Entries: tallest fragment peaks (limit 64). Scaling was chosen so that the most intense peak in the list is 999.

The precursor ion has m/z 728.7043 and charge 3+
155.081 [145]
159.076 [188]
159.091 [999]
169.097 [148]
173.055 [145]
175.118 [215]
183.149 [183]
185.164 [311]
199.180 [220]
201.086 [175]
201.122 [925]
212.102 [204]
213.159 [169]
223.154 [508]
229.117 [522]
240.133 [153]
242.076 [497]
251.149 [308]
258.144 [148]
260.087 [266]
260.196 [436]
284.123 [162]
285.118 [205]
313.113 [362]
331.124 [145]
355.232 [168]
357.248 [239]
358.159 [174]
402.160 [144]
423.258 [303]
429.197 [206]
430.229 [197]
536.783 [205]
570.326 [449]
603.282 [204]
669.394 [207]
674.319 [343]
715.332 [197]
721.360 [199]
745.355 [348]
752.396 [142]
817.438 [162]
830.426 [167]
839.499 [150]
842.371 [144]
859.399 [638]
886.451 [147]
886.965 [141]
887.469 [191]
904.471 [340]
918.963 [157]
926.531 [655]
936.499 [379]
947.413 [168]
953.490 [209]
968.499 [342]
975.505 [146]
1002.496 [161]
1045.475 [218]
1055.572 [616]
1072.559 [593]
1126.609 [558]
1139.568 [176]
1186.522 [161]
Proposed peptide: ILQYYAVTC(+57.02)PASDQVQTVK
Posterior probability: 0.90
Modified residues: carbamidomethylation on C9; Formula: C97H154N24O31S; Calculated mass: 2183.0933 Da; Precursor mass error: -1.0 ppm; Bond coverage: 6 of 18; Source protein: Myosin Ic, paralog b (MYO1C, A0A671Y6T2); Position in protein: 195-213; Stretches of unproven order: I1-Q3, Y4-A6, V7-C9, D13-K19
Fragment ions: a2 (199.180), b3 (355.232), y10^2 (536.783), b6 (752.396), y7 (817.438), y8 (904.471), y9 (975.505), y10 (1072.559)

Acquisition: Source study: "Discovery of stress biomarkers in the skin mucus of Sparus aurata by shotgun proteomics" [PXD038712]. Sampled organism(s): Sparus aurata. The sample: material: skin mucus; treatment: hypoxia. The protease here was trypsin. Data were collected on Q Exactive.